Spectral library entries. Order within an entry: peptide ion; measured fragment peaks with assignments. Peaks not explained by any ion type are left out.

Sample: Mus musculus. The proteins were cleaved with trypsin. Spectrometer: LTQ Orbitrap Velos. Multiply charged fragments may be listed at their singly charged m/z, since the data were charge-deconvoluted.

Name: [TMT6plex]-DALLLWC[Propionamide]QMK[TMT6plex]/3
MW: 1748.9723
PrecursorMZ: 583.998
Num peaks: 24
101.071 3 imm. Q
159.092 81 imm. W
230.170 7 whole tag
303.115 5 int C[Propionamide]Q
333.136 3 int WC[Propionamide]-CO
361.131 3 int WC[Propionamide]
376.277 34 y1
396.703 3 y4-NH3²⁺
405.213 4 y4²⁺
416.236 8 b2
501.321 3 a3
507.316 53 y2
529.318 37 b3
614.408 4 a4
618.350 11 y3-NH3
635.376 47 y3
642.403 91 b4
727.492 4 a5
755.487 100 b5
792.401 3 y4-NH3
809.425 44 y4
913.575 3 a6
941.566 16 b6
995.507 11 y5
Probability: 99%

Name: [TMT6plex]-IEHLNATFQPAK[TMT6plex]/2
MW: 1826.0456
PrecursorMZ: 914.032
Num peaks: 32
110.072 11 imm. H
223.156 4 int HL-CO
230.171 85 whole tag
251.153 4 int HL
267.107 10 int EH
315.260 28 a1
343.255 21 b1
376.276 31 y1
380.194 6 int EHL
444.301 14 a2
447.314 6 y2
472.298 59 b2
495.782 7 b7-H2O²⁺
496.276 4 b7-NH3²⁺
544.367 100 y3
581.362 22 a3
609.358 59 b3
655.399 12 y4-NH3
672.424 10 y4
694.448 6 a4
722.441 28 b4
819.495 9 y5
836.484 29 b5
879.532 6 a6
907.523 14 b6
920.541 12 y6
990.561 7 b7-H2O
1008.570 7 b7
1105.617 16 y8
1155.630 8 b8
1283.705 14 b9
1827.053 23 precursor
Probability: 99%

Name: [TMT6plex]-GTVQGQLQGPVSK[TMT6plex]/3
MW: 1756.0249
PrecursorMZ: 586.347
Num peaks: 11
101.071 21 imm. Q
230.170 52 whole tag
376.279 59 y1
463.308 64 y2
487.308 42 b3
615.363 48 b4
659.433 69 y4
698.441 22 y5-H2O
716.451 100 y5
800.445 69 b6
913.539 25 b7
Probability: 99%

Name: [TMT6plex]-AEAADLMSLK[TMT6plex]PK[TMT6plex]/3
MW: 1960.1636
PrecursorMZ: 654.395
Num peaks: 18
230.169 10 whole tag
273.211 1 a1
301.207 2 b1
376.273 1 y1
430.246 2 b2
473.326 13 y2
687.348 6 b5
695.429 1 y8²⁺
800.437 2 b6
830.580 2 y3
943.668 1 y4
1030.698 3 y5
1274.820 4 y7
1460.847 1 a10
1488.842 8 b10
1531.933 1 y10
1660.961 1 y11
1961.158 100 precursor
Probability: 99%

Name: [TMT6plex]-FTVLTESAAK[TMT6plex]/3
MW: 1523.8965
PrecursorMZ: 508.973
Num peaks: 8
376.278 35 y1
447.313 100 y2
518.353 40 y3
577.359 94 b3
605.387 40 y4
690.439 81 b4
773.480 23 b5-H2O
791.481 25 b5
Probability: 99%